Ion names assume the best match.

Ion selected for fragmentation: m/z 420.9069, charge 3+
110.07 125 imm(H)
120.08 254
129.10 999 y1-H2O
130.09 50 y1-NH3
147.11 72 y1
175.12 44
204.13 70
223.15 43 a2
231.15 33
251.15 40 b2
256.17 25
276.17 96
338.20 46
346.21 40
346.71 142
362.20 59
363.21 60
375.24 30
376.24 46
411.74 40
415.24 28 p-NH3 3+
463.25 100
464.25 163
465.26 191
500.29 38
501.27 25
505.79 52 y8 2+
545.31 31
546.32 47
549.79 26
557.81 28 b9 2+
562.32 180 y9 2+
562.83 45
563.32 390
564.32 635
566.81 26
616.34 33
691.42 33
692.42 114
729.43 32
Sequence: HLKLRDTYSK (0.90)
Calculated mass: 1259.6986 Da; Mass error: +0.2 ppm; Matched intensity: 36%; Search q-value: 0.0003; Protein: Uncharacterized protein (Amuc_0326, B2UMW0); Protein positions: 178-187; Taxon: Akkermansia muciniphila; Measured neutral mass: 1259.699 Da; Stretches of unproven order: K3-S9

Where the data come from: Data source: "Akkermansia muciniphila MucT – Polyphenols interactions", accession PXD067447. organism=Akkermansia muciniphila ATCC BAA-835. Digested with trypsin. Run on Orbitrap Exploris 480, fragmented with HCD.